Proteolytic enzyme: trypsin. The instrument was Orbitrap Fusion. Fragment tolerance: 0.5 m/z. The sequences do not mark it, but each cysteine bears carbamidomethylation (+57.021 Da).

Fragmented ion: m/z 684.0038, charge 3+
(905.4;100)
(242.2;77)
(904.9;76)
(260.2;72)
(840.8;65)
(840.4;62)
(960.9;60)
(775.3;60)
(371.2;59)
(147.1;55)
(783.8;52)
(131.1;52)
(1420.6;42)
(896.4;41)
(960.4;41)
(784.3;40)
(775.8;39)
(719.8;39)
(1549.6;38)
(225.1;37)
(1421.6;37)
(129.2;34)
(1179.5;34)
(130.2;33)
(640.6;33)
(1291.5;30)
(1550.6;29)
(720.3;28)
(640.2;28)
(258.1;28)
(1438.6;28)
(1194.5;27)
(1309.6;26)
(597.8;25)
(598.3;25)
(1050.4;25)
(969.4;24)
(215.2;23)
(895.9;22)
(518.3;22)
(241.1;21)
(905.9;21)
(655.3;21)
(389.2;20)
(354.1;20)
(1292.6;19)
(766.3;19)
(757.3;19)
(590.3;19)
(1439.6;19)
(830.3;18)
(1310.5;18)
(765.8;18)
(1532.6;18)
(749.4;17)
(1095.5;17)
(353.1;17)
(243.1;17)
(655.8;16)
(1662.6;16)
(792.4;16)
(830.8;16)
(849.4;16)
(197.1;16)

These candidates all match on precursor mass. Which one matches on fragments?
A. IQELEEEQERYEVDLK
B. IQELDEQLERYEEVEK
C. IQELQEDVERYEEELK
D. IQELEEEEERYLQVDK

C
A count of matched b and y ions gives 15 for A, 9 for B, 20 for C and 14 for D.

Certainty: secure
What each peak is: 147.1 y1; 260.2 y2; 389.2 y3; 518.3 y4; 1095.5 y8; 1194.5 y9; 597.8 y9²⁺; 1309.6 y10; 655.3 y10²⁺; 1438.6 y11; 719.8 y11²⁺; 783.8 y12²⁺; 840.8 y13²⁺; 905.4 y14²⁺; 969.4 y15²⁺; 242.2 b2; 371.2 b3; 1532.6 b12; 896.4 b14²⁺; 129.2 y1-H2O; 792.4 y6-H2O; 225.1 b2-NH3; 353.1 b3-H2O; 354.1 b3-NH3; 1310.5 y10 13C; 1439.6 y11 13C